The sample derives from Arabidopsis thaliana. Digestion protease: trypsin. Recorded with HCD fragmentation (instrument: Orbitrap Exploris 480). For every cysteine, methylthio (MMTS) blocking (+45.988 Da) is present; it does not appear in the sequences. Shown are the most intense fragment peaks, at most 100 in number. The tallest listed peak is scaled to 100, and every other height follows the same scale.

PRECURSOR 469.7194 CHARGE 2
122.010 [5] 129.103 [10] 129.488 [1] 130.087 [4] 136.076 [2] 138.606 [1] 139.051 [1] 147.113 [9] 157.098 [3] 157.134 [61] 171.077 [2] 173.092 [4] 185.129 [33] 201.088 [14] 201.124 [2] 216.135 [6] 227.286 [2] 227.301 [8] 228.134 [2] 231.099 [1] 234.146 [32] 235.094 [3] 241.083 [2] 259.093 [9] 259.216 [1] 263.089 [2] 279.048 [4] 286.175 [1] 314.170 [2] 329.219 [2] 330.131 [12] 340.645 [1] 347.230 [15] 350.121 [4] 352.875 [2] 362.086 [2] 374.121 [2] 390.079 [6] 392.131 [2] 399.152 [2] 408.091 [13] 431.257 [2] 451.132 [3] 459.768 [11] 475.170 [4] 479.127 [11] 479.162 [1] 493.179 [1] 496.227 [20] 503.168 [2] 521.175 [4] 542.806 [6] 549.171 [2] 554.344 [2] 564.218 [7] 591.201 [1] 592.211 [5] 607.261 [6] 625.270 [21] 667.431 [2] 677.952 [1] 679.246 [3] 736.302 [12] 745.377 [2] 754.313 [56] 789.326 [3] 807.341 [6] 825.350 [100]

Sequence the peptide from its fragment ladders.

Precursor m/z = 469.7194, charge = 2+, neutral mass = 937.424 Da.

Series: y; read from: C-terminus; start: water plus a proton (19.018):
y1 147.113: +128.095 = K
y2 234.146: +87.033 = S
y3 347.230: +113.084 = L/I
y4 496.227: +148.997 = C(+45.99)
y5 625.270: +129.043 = E
y6 754.313: +129.043 = E
y7 825.350: +71.037 = A
The last y ion falls 113.08 short of MH+, which corresponds to L/I

The b series goes from the N-terminus, and its starting value is a proton (1.007):
b2 185.129: +184.122 = tentatively A + L/I, order unknown
b3 314.170: +129.041 = E
b5 592.211: +278.041 = tentatively C(+45.99) + E, order unknown
The gap from the last b ion to the whole peptide (MH+, less water) is 328.21, which corresponds to an unresolved gap

The assignment is IAEECLSK, and calculation gives its mass as 937.425 Da. Telling L from I takes more than these masses.

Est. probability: 99%
Matched peaks: y_1-H2O at 129.10, y_1-NH3 at 130.09, y_1 at 147.11, a_2 at 157.13, int(AE-CO) at 173.09, b_2 at 185.13, int(AE) at 201.09, int(LS) at 201.12, y_2-H2O at 216.14, int(EE-CO) at 231.10, y_2 at 234.15, int(CL-CO) at 235.09, int(EE-H2O) at 241.08, int(EE) at 259.09, int(CL) at 263.09, int(EC) at 279.05, a_3 at 286.18, b_3 at 314.17, y_3-H2O at 329.22, int(AEE) at 330.13, y_3 at 347.23, int(CLS) at 350.12, int(ECL-H2O) at 374.12, int(EEC-H2O) at 390.08, int(ECL) at 392.13, int(EEC) at 408.09, int(AEEC) at 479.13, int(ECLS) at 479.16, y_4 at 496.23, int(EECL) at 521.18, a_5 at 564.22, b_5 at 592.21, y_5-H2O at 607.26, y_5 at 625.27, y_6-H2O at 736.30, y_6 at 754.31, y_7-H2O at 807.34, y_7 at 825.35